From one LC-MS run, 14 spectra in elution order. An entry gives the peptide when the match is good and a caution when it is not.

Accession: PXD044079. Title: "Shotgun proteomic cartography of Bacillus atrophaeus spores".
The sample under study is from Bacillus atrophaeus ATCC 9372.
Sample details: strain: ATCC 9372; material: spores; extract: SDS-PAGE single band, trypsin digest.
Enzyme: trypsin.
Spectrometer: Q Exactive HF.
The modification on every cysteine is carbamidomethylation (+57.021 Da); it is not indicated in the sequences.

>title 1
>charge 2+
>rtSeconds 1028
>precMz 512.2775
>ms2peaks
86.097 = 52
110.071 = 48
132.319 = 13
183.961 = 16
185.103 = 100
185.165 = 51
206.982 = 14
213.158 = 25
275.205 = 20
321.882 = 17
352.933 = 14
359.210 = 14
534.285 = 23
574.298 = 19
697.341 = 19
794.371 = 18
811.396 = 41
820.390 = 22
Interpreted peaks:
* 275.21 = y2
* 534.29 = y5
* 697.34 = y6
* 811.40 = y7
* 213.16 = b2
* 794.37 = y7-NH3
* 185.17 = a2
* 86.10 = imm(L/I)
Match: LVNYGSDKK, near certain
Mods: none
Molecular formula: C45H74N12O15
Monoisotopic mass: 1022.5397 Da
Mass error: +0.8 ppm
Explained intensity: 47%
Bond coverage: 4 of 8
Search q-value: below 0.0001
Species: Bacillus atrophaeus
Measured neutral mass: 1022.540 Da

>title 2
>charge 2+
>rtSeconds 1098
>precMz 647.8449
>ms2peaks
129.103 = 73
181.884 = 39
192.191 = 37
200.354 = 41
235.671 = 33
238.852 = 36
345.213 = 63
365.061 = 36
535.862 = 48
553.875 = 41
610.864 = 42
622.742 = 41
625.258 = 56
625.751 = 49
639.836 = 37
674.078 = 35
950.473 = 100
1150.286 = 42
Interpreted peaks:
* 345.21 = y3
* 950.47 = b7
* 129.10 = y1-H2O
Match: MIYREEKPTK, toss-up
Measured neutral mass: 1293.675 Da

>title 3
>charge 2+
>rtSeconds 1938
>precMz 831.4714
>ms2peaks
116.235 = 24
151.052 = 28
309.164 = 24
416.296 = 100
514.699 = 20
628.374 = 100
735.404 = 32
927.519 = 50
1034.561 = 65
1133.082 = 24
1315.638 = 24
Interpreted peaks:
* 416.30 = y3
* 628.37 = y5
* 927.52 = y8
* 735.40 = b6
* 1034.56 = b9
Match: LKEQHVIADPDIRK, toss-up
Measured neutral mass: 1660.928 Da

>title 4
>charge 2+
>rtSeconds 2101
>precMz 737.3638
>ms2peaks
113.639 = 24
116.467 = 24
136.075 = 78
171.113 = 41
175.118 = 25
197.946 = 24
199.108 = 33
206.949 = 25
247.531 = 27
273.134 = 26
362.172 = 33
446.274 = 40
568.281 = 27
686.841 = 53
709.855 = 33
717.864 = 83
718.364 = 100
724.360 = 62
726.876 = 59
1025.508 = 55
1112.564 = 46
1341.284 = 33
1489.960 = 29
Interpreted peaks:
* 446.27 = y4
* 724.36 = y6
* 1025.51 = y9
* 1112.56 = y10
* 686.84 = y12++
* 199.11 = b2
* 362.17 = b3
* 171.11 = a2
* 136.08 = imm(Y)
Match: TPYSSTIYDKNGK, near certain
Mods: none
Molecular formula: C65H100N16O23
Monoisotopic mass: 1472.7147 Da
Mass error: -1.1 ppm
Explained intensity: 45%
Bond coverage: 6 of 12
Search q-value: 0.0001
Species: Bacillus atrophaeus
Measured neutral mass: 1472.713 Da

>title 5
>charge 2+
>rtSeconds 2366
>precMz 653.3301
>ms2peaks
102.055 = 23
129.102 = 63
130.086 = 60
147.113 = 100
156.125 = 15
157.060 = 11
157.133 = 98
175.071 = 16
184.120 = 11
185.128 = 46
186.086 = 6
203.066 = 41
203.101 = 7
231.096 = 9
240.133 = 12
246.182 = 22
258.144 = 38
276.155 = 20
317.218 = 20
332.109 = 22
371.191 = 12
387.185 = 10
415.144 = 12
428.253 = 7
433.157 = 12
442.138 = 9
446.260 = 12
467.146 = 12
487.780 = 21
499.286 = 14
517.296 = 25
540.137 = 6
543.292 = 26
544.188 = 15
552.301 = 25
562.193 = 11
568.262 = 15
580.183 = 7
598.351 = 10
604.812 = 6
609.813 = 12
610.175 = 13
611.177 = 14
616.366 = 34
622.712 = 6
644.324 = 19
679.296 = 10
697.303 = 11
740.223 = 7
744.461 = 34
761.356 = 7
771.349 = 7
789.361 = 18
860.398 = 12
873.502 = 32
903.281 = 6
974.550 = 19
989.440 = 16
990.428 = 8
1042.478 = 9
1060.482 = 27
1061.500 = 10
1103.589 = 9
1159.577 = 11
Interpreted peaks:
* 147.11 = y1
* 246.18 = y2
* 317.22 = y3
* 446.26 = y4
* 517.30 = y5
* 616.37 = y6
* 744.46 = y7
* 873.50 = y8
* 974.55 = y9
* 487.78 = y9++
* 1103.59 = y10
* 552.30 = y10++
* 609.81 = y11++
* 203.07 = b2
* 332.11 = b3
* 433.16 = b4
* 562.19 = b5
* 789.36 = b7
* 860.40 = b8
* 989.44 = b9
* 1060.48 = b10
* 129.10 = y1-H2O
* 130.09 = y1-NH3
* 428.25 = y4-H2O
* 499.29 = y5-H2O
* 598.35 = y6-H2O
* 543.29 = y10-H2O++
* 415.14 = b4-H2O
* 544.19 = b5-H2O
* 771.35 = b7-H2O
* 175.07 = a2
* 644.32 = parent-H2O++
* 203.10 = int. ET-CO
* 231.10 = int. ET
* 240.13 = int. EK-H2O
* 258.14 = int. EK
* 371.19 = int. VAEA
* 102.06 = imm(E)
Match: SDETEKVAEAVK, near certain
Mods: none
Molecular formula: C54H92N14O23
Monoisotopic mass: 1304.6460 Da
Mass error: -0.3 ppm
Explained intensity: 70%
Bond coverage: 11 of 11
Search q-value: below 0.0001
Species: Bacillus atrophaeus
Measured neutral mass: 1304.646 Da

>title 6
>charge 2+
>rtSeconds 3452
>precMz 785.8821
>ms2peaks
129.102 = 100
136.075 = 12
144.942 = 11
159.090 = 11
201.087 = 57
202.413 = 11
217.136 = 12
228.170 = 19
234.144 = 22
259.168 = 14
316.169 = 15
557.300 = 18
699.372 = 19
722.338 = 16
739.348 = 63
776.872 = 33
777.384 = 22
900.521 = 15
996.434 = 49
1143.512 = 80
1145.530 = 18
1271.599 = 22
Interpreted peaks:
* 234.14 = y2
* 739.35 = y6
* 996.43 = y9
* 1143.51 = y10
* 1271.60 = y11
* 201.09 = b2
* 129.10 = y1-H2O
* 557.30 = b5-H2O
* 776.87 = parent-H2O++
* 777.38 = parent-NH3++
* 228.17 = int. VK
* 136.08 = imm(Y)
Match: EAVKFGAEPMNYSK, very likely
Mods: none
Molecular formula: C70H107N17O22S
Monoisotopic mass: 1569.7497 Da
Mass error: -0.1 ppm
Explained intensity: 78%
Bond coverage: 6 of 13
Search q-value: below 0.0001
Species: Bacillus atrophaeus
Measured neutral mass: 1569.750 Da

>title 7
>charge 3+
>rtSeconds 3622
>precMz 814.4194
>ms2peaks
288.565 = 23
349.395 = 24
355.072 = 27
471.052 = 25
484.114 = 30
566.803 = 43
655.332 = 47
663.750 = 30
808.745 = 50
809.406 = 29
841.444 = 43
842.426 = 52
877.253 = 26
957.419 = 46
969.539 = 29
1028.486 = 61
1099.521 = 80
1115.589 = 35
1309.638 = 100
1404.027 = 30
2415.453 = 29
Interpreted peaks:
* 842.43 = y7
* 1028.49 = y9
* 1099.52 = y10
* 1309.64 = y12
* 655.33 = y12++
* 841.44 = b8
* 969.54 = b9
* 566.80 = b10++
* 1115.59 = b10-NH3
* 808.75 = parent-NH3+++
Match: KENGLGELKYPLAADTNHEVSR, very likely
Mods: none
Molecular formula: C105H169N31O36
Monoisotopic mass: 2440.2347 Da
Mass error: +0.7 ppm
Explained intensity: 63%
Bond coverage: 6 of 21
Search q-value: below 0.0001
Species: Bacillus atrophaeus
Measured neutral mass: 2440.236 Da

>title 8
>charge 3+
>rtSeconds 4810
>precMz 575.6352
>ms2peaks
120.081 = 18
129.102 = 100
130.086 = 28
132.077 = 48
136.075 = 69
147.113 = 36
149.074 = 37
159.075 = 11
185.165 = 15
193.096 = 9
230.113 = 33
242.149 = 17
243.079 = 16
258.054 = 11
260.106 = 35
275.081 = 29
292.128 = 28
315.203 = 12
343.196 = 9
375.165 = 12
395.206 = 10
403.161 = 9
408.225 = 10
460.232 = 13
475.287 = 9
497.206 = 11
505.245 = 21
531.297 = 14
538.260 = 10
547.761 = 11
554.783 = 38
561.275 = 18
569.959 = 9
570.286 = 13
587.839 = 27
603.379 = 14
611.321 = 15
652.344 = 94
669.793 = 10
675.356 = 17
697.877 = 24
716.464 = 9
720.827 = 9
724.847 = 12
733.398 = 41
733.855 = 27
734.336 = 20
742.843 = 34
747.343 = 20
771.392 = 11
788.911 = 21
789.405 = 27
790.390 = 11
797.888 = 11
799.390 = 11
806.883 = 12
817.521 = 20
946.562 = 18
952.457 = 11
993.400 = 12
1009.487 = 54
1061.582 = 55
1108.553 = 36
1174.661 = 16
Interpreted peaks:
* 147.11 = y1
* 475.29 = y4
* 603.38 = y5
* 716.46 = y6
* 817.52 = y7
* 946.56 = y8
* 1061.58 = y9
* 531.30 = y9++
* 1174.66 = y10
* 587.84 = y10++
* 697.88 = y12++
* 733.40 = y13++
* 260.11 = b2
* 129.10 = y1-H2O
* 130.09 = y1-NH3
* 788.91 = y14-NH3++
* 243.08 = b2-NH3
* 724.85 = b13-NH3++
* 569.96 = parent-NH3+++
* 292.13 = int. AGY
* 136.08 = imm(Y)
Match: MQAGYIDETLKQSLK, near certain
Mods: none
Molecular formula: C75H125N19O25S
Monoisotopic mass: 1723.8815 Da
Mass error: +1.3 ppm
Explained intensity: 41%
Bond coverage: 10 of 14
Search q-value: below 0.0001
Species: Bacillus atrophaeus
Measured neutral mass: 1723.884 Da
Probably co-isolated: NCTGAIVGYHPFGGFK [z=3] - b2 275.08, y4 408.23, y6 652.34, y7 789.41, y9 1009.49, y10 1108.55

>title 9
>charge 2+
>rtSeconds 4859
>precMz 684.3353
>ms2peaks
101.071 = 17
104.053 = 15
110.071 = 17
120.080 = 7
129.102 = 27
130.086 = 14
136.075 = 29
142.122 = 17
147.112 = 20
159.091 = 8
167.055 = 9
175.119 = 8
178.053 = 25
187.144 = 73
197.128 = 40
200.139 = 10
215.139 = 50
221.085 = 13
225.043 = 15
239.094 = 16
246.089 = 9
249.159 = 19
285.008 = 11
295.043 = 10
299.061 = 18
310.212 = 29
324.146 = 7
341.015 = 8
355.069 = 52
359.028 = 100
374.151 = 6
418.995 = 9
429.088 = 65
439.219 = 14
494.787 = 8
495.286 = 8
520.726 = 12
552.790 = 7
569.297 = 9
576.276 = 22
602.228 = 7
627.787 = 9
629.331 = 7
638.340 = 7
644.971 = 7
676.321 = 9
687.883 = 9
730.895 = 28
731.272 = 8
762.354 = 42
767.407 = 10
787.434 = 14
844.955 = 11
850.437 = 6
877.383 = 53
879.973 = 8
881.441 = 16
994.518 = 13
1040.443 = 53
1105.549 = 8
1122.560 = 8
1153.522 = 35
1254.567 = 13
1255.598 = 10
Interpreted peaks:
* 147.11 = y1
* 439.22 = y3
* 576.28 = y4
* 762.35 = y5
* 877.38 = y6
* 1040.44 = y7
* 520.73 = y7++
* 1153.52 = y8
* 1254.57 = y9
* 627.79 = y9++
* 215.14 = b2
* 129.10 = y1-H2O
* 130.09 = y1-NH3
* 197.13 = b2-H2O
* 310.21 = b3-H2O
* 187.14 = a2
* 324.15 = int. WH
* 110.07 = imm(H)
* 136.08 = imm(Y)
* 159.09 = imm(W)
Match: ITLYDWHYEK, near certain
Mods: none
Molecular formula: C66H90N14O18
Monoisotopic mass: 1366.6558 Da
Mass error: +0.2 ppm
Explained intensity: 46%
Bond coverage: 8 of 9
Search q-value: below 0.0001
Species: Bacillus atrophaeus
Measured neutral mass: 1366.656 Da

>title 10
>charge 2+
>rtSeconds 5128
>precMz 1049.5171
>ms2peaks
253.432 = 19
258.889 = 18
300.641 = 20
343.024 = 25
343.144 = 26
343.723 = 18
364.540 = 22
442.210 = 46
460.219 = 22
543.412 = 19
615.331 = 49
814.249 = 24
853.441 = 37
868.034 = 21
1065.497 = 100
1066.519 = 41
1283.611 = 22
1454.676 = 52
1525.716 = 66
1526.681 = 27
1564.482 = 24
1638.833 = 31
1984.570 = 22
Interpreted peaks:
* 615.33 = y5
* 853.44 = y7
* 1065.50 = y9
* 1283.61 = y11
* 1454.68 = y13
* 1525.72 = y14
* 460.22 = b5
* 343.14 = b4-H2O
* 442.21 = b5-H2O
Match: AGMTVIAGNAFPDTHPEIEK, very likely
Mods: none
Molecular formula: C92H144N24O30S
Monoisotopic mass: 2097.0201 Da
Mass error: -0.2 ppm
Explained intensity: 56%
Bond coverage: 7 of 19
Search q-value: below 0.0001
Species: Bacillus atrophaeus
Measured neutral mass: 2097.020 Da

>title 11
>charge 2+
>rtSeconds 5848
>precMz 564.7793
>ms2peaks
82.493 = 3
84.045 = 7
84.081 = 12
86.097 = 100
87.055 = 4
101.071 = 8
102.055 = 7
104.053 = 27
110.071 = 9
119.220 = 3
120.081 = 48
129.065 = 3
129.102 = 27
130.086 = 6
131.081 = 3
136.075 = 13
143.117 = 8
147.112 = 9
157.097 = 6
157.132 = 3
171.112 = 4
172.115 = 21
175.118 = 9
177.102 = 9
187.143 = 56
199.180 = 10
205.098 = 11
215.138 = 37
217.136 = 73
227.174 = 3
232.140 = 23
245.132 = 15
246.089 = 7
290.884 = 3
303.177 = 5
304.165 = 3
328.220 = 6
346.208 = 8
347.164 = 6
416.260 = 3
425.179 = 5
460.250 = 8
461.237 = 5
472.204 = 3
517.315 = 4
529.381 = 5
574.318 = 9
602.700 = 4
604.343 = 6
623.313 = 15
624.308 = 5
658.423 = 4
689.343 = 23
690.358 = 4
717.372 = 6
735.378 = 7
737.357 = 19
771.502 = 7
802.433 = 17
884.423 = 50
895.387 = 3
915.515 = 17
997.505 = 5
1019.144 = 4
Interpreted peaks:
* 175.12 = y1
* 232.14 = y2
* 347.16 = y3
* 460.25 = y4
* 623.31 = y5
* 737.36 = y6
* 884.42 = y7
* 997.51 = y8
* 245.13 = b2
* 217.14 = a2
* 425.18 = int. FNY
* 86.10 = imm(L/I)
* 87.06 = imm(N)
* 104.05 = imm(M)
* 120.08 = imm(F)
* 136.08 = imm(Y)
Match: MIFNYLDGR, near certain
Mods: none
Molecular formula: C51H77N13O14S
Monoisotopic mass: 1127.5434 Da
Mass error: +0.6 ppm
Explained intensity: 49%
Bond coverage: 8 of 8
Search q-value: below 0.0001
Species: Bacillus atrophaeus
Measured neutral mass: 1127.544 Da
Probably co-isolated: TLLIDLDGAAK [z=2] - y1 147.11, b2 215.14, b3 328.22, y4 346.21, y5 461.24, y6 574.32, y7 689.34, y8 802.43, y9 915.52

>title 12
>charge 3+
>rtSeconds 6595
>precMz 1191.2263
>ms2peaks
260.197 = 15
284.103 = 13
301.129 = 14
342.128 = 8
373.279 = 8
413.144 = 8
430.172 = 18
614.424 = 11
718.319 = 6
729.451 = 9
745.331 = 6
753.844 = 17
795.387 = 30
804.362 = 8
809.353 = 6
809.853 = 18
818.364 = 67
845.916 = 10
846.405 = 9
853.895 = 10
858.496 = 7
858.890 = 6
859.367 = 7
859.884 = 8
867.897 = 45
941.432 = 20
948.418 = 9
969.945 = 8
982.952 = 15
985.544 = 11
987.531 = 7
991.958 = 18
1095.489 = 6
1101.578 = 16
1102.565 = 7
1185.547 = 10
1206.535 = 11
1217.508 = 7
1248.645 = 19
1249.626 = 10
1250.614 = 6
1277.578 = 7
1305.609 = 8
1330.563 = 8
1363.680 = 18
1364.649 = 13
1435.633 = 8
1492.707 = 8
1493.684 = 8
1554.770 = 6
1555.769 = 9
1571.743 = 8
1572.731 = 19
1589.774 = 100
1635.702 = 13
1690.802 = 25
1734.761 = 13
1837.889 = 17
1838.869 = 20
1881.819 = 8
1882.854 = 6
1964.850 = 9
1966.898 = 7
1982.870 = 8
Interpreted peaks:
* 260.20 = y2
* 373.28 = y3
* 614.42 = y5
* 729.45 = y6
* 858.50 = y7
* 987.53 = y8
* 1101.58 = y9
* 1248.65 = y10
* 1363.68 = y11
* 1492.71 = y12
* 1589.77 = y13
* 795.39 = y13++
* 1690.80 = y14
* 845.92 = y14++
* 1837.89 = y15
* 1571.74 = y27++
* 301.13 = b2
* 430.17 = b3
* 1277.58 = b10
* 1435.63 = b12
* 718.32 = b12++
* 753.84 = b13++
* 1635.70 = b14
* 818.36 = b14++
* 1734.76 = b15
* 867.90 = b15++
* 1881.82 = b16
* 941.43 = b16++
* 1982.87 = b17
* 991.96 = b17++
* 1572.73 = y13-NH3
* 284.10 = b2-NH3
* 413.14 = b3-NH3
* 745.33 = b13-NH3++
* 809.35 = b14-H2O++
* 809.85 = b14-NH3++
* 858.89 = b15-H2O++
* 859.37 = b15-NH3++
* 982.95 = b17-H2O++
* 1185.55 = parent-NH3+++
* 342.13 = int. PED
Match: WNEPFISHHESAAEVFTPEDFNEEDQLILK, near certain
Mods: none
Molecular formula: C162H231N39O53
Monoisotopic mass: 3570.6579 Da
Mass error: -0.2 ppm
Explained intensity: 77%
Bond coverage: 19 of 29
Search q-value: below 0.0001
Species: Bacillus atrophaeus
Measured neutral mass: 3570.657 Da

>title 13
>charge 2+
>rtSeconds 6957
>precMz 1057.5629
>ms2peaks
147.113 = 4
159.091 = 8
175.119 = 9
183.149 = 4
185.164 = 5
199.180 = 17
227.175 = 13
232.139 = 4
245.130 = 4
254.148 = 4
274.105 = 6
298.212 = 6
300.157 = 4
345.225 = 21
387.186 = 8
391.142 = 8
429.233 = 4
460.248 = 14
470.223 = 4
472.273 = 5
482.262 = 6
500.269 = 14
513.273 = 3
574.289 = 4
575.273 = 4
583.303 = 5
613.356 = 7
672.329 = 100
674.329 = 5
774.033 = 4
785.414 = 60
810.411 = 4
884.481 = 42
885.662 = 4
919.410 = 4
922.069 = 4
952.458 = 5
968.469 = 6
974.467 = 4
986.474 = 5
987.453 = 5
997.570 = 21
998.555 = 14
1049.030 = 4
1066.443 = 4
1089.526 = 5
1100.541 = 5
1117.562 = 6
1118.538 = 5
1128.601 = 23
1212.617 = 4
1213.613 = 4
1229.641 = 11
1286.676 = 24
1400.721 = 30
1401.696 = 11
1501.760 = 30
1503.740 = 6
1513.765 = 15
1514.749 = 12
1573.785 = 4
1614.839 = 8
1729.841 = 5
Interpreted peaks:
* 175.12 = y1
* 232.14 = y2
* 345.23 = y3
* 460.25 = y4
* 575.27 = y5
* 672.33 = y6
* 785.41 = y7
* 884.48 = y8
* 997.57 = y9
* 1128.60 = y10
* 1229.64 = y11
* 1286.68 = y12
* 1400.72 = y13
* 1501.76 = y14
* 1614.84 = y15
* 227.18 = b2
* 298.21 = b3
* 500.27 = b5
* 613.36 = b6
* 1117.56 = b11
* 482.26 = b5-H2O
* 1100.54 = b11-NH3
* 1212.62 = b12-H2O
* 1213.61 = b12-NH3
* 199.18 = a2
* 472.27 = a5
* 1049.03 = parent-NH3++
* 245.13 = int. MI
* 274.11 = int. ASD
* 387.19 = int. IASD
Match: LIASDLTNGTMIVLPDDLGR, near certain
Mods: none
Molecular formula: C91H156N24O31S
Monoisotopic mass: 2113.1089 Da
Mass error: +1.1 ppm
Explained intensity: 74%
Bond coverage: 17 of 19
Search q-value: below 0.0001
Species: Bacillus atrophaeus
Measured neutral mass: 2113.111 Da

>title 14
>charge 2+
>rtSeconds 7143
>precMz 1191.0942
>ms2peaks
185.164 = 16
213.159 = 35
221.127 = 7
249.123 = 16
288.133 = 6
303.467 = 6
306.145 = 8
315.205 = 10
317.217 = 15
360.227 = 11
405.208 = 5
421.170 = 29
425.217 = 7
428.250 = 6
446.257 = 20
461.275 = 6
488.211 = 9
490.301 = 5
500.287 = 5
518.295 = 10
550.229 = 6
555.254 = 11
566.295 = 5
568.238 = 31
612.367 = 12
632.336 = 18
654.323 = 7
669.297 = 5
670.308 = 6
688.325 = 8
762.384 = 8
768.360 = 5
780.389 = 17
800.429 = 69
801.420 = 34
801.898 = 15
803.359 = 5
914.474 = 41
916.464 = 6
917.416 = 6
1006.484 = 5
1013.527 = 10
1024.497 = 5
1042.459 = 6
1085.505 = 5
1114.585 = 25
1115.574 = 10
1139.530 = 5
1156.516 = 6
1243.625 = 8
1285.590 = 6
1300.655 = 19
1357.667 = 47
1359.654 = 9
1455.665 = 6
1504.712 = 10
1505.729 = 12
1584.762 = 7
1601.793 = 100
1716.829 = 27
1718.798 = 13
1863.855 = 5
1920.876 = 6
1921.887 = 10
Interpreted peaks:
* 317.22 = y3
* 446.26 = y4
* 632.34 = y5
* 800.43 = y7
* 914.47 = y8
* 1013.53 = y9
* 1114.59 = y10
* 1243.63 = y11
* 1300.66 = y12
* 1357.67 = y13
* 1601.79 = y15
* 1716.83 = y16
* 1863.86 = y17
* 1920.88 = y18
* 213.16 = b2
* 360.23 = b3
* 461.28 = b4
* 518.30 = b5
* 780.39 = b7
* 1024.50 = b9
* 428.25 = y4-H2O
* 1584.76 = y15-NH3
* 500.29 = b5-H2O
* 762.38 = b7-H2O
* 1006.48 = b9-H2O
* 185.16 = a2
* 490.30 = a5
* 221.13 = int. FT-CO
* 249.12 = int. FT
* 288.13 = int. FTG-H2O
* 306.15 = int. FTG
* 421.17 = int. TGFD
* 488.21 = int. PFGGE
* 555.25 = int. PAWEA
* 654.32 = int. PAWEAV
* 1921.89 = y18 isotope
Match: VLFTGFDPFGGETVNPAWEAVK, near certain
Mods: none
Molecular formula: C113H161N25O32
Monoisotopic mass: 2380.1739 Da
Mass error: -0.0 ppm
Explained intensity: 71%
Bond coverage: 16 of 21
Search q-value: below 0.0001
Species: Bacillus atrophaeus
Measured neutral mass: 2380.174 Da